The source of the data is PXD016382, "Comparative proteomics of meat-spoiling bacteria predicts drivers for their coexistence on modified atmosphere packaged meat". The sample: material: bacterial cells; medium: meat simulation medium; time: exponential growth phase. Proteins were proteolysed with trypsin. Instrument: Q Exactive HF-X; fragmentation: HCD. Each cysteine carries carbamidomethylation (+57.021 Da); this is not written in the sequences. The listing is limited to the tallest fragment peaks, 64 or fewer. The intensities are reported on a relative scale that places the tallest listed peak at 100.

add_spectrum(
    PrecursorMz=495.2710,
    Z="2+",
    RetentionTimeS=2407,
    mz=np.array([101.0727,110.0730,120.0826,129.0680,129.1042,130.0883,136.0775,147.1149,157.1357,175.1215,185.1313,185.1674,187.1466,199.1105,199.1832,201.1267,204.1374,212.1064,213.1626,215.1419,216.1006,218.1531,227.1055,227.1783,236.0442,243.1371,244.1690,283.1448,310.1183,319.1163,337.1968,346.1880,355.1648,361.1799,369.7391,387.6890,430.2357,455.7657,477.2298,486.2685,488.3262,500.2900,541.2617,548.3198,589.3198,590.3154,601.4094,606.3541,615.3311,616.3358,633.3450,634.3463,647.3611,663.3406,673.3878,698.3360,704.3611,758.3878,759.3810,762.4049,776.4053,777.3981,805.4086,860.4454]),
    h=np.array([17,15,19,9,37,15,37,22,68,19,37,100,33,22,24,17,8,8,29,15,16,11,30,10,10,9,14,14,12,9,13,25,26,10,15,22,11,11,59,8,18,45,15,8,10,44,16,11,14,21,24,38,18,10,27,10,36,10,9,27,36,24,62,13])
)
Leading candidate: ALTNLMNGR (prob. 99%)
Mods: none
Molecular formula: C40H72N14O13S
Calculated mass: 988.5124 Da
Mass error: +15.2 ppm
Share of listed intensity explained: 25%
Cleavages seen: 6 of 8
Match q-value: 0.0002
Assigned peaks: a2 157.1357 | y7 805.4086 | y4 477.2298 | y5 590.3154 | b2 185.1313 | y6 704.3611 | y3 346.1880 | y1 175.1215 | parent-H2O++ 486.2685